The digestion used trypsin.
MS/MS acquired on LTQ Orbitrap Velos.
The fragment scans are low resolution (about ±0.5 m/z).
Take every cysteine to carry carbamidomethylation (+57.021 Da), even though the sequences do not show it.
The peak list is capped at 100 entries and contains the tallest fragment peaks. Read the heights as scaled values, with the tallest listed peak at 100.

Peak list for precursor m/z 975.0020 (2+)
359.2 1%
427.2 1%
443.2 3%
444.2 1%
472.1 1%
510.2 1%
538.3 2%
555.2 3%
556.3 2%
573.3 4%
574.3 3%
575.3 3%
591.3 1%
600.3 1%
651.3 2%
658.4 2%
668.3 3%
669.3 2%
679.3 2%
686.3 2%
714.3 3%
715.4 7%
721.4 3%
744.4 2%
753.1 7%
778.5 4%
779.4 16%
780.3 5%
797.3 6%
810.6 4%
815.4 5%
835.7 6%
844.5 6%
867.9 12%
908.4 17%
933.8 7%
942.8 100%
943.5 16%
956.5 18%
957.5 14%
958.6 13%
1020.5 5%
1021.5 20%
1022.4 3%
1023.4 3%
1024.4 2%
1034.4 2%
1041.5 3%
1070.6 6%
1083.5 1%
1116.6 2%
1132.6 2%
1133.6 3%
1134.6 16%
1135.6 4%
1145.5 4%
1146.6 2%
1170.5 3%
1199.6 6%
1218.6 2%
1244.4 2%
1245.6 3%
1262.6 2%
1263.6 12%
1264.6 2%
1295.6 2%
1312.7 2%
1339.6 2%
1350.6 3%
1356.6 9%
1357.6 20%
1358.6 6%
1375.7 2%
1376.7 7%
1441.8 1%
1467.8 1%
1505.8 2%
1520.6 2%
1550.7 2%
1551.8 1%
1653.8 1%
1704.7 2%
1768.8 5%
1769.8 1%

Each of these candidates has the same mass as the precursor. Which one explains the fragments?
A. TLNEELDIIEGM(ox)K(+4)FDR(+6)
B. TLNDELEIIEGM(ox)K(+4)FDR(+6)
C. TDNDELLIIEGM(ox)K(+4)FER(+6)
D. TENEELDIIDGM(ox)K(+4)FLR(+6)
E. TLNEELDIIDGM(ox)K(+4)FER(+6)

TLNDELEIIEGM(ox)K(+4)FDR(+6), choice B.

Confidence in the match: confident
Annotation:
443.2: y3
555.2: b5-H2O
573.3: b5
575.3: y4
668.3: b6-H2O
686.3: b6
779.4: y6
780.3: y6 13C
797.3: b7-H2O
815.4: b7
867.9: y14^2
908.4: y7
1021.5: y8
1022.4: y8 13C
1023.4: b9-H2O
1041.5: b9
1134.6: y9
1135.6: y9 13C
1170.5: b10
1199.6: a11
1245.6: y10-H2O
1263.6: y10
1264.6: y10 13C
1356.6: b12-H2O
1357.6: b12-NH3
1358.6: b12-NH3 13C
1376.7: y11
1505.8: y12
1653.8: b14
1768.8: b15
1769.8: b15 13C